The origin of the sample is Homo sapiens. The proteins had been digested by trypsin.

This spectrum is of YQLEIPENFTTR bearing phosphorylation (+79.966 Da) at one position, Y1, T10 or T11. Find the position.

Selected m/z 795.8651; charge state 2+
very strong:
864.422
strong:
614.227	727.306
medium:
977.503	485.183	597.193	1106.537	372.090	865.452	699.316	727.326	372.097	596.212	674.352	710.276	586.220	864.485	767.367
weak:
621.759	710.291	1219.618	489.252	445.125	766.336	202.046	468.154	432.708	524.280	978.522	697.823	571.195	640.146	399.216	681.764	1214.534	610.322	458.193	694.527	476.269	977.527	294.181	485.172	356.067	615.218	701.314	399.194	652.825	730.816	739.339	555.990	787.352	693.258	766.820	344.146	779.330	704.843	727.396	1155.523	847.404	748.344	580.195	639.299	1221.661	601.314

The residue carrying it is Y1: Y[Phospho]QLEIPENFTTR. Y1 accounts for b4 at 614.227, b5 at 727.306 and y7 at 864.422, which T10 cannot do. Supporting ion data: b4 at 614.227, b5 at 727.306 and y7 at 864.422. Fit: Y1, not T11.

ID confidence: almost certain
Peak assignments: y4 524.280; y6 767.367; y7 864.422; y7++ 432.708; y8 977.503; y8++ 489.252; y9 1106.537; y10 1219.618; y10++ 610.322; y11++ 674.352; b2 372.097; b3 485.183; b4 614.227; b5 727.306; b9 1214.534; y7-NH3 847.404; y10-H2O++ 601.314; b3-NH3 468.154; b4-H2O 596.212; b4-NH3 597.193; b5-NH3 710.276; a5 699.316; parent-NH3++ 787.352